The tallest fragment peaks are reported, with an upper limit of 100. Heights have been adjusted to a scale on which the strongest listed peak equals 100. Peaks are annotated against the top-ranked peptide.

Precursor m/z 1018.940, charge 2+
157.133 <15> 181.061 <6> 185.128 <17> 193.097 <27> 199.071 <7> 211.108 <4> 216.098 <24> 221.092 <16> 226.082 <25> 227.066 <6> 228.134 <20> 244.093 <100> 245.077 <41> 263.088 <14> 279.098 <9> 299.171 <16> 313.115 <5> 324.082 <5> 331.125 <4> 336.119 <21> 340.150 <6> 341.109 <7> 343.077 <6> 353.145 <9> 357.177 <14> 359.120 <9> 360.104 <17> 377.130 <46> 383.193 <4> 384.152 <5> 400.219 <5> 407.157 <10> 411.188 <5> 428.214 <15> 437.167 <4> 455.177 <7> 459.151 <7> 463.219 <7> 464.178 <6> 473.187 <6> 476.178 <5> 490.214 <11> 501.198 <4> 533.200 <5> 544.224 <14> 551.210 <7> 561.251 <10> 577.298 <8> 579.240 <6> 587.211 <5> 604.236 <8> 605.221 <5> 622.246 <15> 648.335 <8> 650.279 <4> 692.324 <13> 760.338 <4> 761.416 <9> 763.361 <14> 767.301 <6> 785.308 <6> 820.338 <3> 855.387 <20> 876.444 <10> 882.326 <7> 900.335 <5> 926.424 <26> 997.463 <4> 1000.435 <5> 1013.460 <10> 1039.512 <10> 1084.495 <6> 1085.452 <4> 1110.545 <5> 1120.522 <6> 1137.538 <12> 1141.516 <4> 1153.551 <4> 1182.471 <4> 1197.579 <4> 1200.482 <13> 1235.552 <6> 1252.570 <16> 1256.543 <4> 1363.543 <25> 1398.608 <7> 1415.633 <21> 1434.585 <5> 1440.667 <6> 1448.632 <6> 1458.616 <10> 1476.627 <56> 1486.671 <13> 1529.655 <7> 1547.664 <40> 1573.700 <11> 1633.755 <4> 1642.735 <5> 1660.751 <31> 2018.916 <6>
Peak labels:
263.088 → y2
377.130 → y3
490.214 → y4
561.251 → y5
1137.538 → y10
1252.570 → y11
1415.633 → y12
1486.671 → y13
1573.700 → y14
221.092 → b2
336.119 → b3
464.178 → b4
551.210 → b5
622.246 → b6
785.308 → b7
900.335 → b8
1085.452 → b10
1200.482 → b11
1363.543 → b12
1476.627 → b13
1547.664 → b14
1660.751 → b15
245.077 → y2-H2O
359.120 → y3-H2O
360.104 → y3-NH3
473.187 → y4-NH3
544.224 → y5-NH3
1120.522 → y10-NH3
1235.552 → y11-NH3
1398.608 → y12-NH3
533.200 → b5-H2O
604.236 → b6-H2O
605.221 → b6-NH3
767.301 → b7-H2O
882.326 → b8-H2O
1182.471 → b11-H2O
1458.616 → b13-H2O
1529.655 → b14-H2O
1642.735 → b15-H2O
193.097 → a2
1448.632 → a13
157.133 → internal IA-CO
185.128 → internal IA
216.098 → internal QS
228.134 → internal LN
244.093 → internal DQ
279.098 → internal YD
299.171 → internal ALN
313.115 → internal DQS-H2O
331.125 → internal DQS
357.177 → internal LNE
407.157 → internal YDQ
428.214 → internal ALNE
437.167 → internal SAYD
463.219 → internal DYIA
Putative peptide: GYDQSAYDGKDYIALNED (near certain, 99%)
Chemical formula: C88H125N21O35
Calculated mass: 2035.8647 Da
Bond coverage: 14 of 17
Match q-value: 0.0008
Source protein: HLA class I histocompatibility antigen, C alpha chain (HLA-C, P10321)
Species: Homo sapiens
Measured neutral mass: 2035.865 Da
Order not shown by the fragments: G1-Y2, G9-K10, E17-D18

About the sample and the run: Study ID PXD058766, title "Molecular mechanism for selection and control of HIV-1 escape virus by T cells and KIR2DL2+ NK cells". Organisms in this study: Homo sapiens and Human immunodeficiency virus 1. Conditions of this sample: strain: CD4.221-C*12:02; material: B lymphoblastoid cells; treatment: HIV-1 NL4-3 PolV472A infection; genotype: virus Pol V472A mutant; time: 3 days post infection; extract: HLA class I peptides (W6/32 immunoprecipitation); fraction: odd fraction pool. Take into account that no protease digestion was applied to these peptides. Acquisition instrument: Q Exactive HF.